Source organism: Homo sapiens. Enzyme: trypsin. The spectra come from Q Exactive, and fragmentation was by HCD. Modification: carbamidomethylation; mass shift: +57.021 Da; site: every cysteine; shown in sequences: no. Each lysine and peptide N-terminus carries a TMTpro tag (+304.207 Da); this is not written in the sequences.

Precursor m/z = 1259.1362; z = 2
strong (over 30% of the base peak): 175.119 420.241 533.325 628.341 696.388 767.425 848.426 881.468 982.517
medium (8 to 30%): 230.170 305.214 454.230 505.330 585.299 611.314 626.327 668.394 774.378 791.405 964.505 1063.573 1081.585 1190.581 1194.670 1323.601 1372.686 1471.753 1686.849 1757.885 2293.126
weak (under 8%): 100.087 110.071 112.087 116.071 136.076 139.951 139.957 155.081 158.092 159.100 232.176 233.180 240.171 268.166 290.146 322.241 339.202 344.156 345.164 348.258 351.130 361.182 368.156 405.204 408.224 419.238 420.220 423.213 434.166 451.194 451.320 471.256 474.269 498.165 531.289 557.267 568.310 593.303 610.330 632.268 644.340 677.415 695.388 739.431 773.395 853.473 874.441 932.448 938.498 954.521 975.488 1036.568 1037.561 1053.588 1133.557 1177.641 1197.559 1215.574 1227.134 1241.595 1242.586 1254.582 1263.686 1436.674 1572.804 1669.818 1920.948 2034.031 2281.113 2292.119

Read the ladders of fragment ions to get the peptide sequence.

The precursor at m/z 1259.1362 with charge 2+ has a neutral mass of 2516.258 Da.

Take water plus a proton (19.018) as the start and read the y series from the C-terminus:
y1 175.119: +156.101 = R
y2 290.146: +115.027 = D
y3 361.182: +71.036 = A
y4 474.269: +113.087 = L/I
y5 531.289: +57.020 = G
y6 628.341: +97.052 = P
y7 791.405: +163.064 = Y
y? 1197.559: +406.154 = a stretch of undetermined residues
y? 1254.582: +57.023 = G
y? 1323.601: +69.019 = S(-18.01)
y? 1436.674: +113.073 = L/I
Between the last y ion and the whole peptide (MH+): 1080.59 = a stretch of undetermined residues

The b ions, taken from the N-terminus, build up from a proton (1.007):
b1 420.241: +419.234 = D with the terminal +304.21
b2 533.325: +113.084 = L/I
b3 696.388: +163.063 = Y
b4 767.425: +71.037 = A
b5 881.468: +114.043 = N
b6 982.517: +101.049 = T
b7 1081.585: +99.068 = V
b8 1194.670: +113.085 = L/I
b9 1263.686: +69.016 = S(-18.01)

Reading, N- to C-terminus: DLYANTVLS(-h2o)G[406.154 Da]YPGLADR (unresolved stretches are given as masses). L stands for leucine or isoleucine, which have the same mass.

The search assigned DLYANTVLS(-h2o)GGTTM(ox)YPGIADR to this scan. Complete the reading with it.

- GTTM(ox): calculated 406.152, observed 406.154
Calculated mass 2516.254 Da; observed 2516.258 Da.

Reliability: 90%
Matched peaks:
imm R-NH3	112.087
imm Y	136.076
PG internal	155.081
y1-NH3	158.092
y1	175.119
PGI internal	268.166
y2	290.146
intact tag	305.214
VLS(-h2o)G internal	339.202
y3-NH3	344.156
y3	361.182
b1	420.241
PGIAD internal	454.230
y4	474.269
a2	505.330
y5	531.289
b2	533.325
y6-H2O	610.330
y6-NH3	611.314
y6	628.341
a3	668.394
b3	696.388
a4	739.431
b4	767.425
y7-H2O	773.395
y7-NH3	774.378
y7	791.405
a5	853.473
y8-CH4SO	874.441
b5	881.468
a6	954.521
b6-H2O	964.505
y9-CH4SO	975.488
b6	982.517
a7	1053.588
b7-H2O	1063.573
b7	1081.585
y11-CH4SO	1133.557
b8-NH3	1177.641
y12-CH4SO	1190.581
b8	1194.670
y11	1197.559
prec-CH4SO 2+	1227.134
y12	1254.582
b9	1263.686
y13	1323.601
y14-CH4SO	1372.686
y14	1436.674
y15-CH4SO	1471.753
y16-CH4SO	1572.804
y17-CH4SO	1686.849
y18-CH4SO	1757.885
y19-CH4SO	1920.948
y20-CH4SO	2034.031